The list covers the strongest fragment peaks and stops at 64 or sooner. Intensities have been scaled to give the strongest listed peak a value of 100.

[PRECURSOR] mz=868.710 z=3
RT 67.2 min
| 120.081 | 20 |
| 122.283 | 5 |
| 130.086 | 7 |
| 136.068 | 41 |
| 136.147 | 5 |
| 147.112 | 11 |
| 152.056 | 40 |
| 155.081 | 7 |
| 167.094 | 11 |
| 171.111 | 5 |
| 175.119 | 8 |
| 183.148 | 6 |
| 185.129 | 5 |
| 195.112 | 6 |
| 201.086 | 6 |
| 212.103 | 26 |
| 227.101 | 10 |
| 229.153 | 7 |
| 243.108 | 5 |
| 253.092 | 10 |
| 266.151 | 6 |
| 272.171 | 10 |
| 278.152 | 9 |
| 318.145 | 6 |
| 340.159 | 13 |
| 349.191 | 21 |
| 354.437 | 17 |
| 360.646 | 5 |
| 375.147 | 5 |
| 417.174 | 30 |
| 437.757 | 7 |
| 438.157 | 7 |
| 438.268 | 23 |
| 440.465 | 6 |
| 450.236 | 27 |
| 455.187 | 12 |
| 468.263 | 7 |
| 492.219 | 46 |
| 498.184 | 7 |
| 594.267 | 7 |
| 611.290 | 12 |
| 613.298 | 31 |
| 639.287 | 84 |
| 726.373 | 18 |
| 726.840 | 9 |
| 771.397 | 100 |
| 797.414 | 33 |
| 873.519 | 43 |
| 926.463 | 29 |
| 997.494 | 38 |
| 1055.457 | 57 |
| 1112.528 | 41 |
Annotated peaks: imm F at 120.081; y1-NH3+ at 130.086; y1+ at 147.112; int(PG) at 155.081; int(AL) at 185.129; int(AE) at 201.086; int(PN) at 212.103; int(NQ) at 243.108; int(HD) at 253.092; y2+ at 278.152; int(PNQ) at 340.159; y3+ at 349.191; int(DFPG) at 417.174; y4+ at 450.236; int(DPNQ) at 455.187; b5-H3PO4+ at 492.219; y5+ at 613.298; b6-H3PO4+ at 639.287; y6+ at 726.373; y7+ at 797.414; y8+ at 926.463; y9+ at 997.494; b10-H3PO4+ at 1055.457; y10+ at 1112.528
Candidate peptides:
1) GS[+79.9663]IHDFPGFDPNQDAEALYTAMK (prob. 0.99)
Mods: phosphorylation on S2
Chemical formula: C112H163N28O40PS
Theoretical neutral mass: 2603.1040 Da
Bonds covered: 10 of 22
Protein: Annexin A6 (ANXA6, P08133)
Organism: Homo sapiens
Neutral mass: 2603.108 Da
Order not fixed by the main ion series: G1-Q13

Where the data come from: The sample is from Homo sapiens. The sample: material: cancer cell line. Proteins were cut into peptides with trypsin. Source instrument: Q Exactive Plus.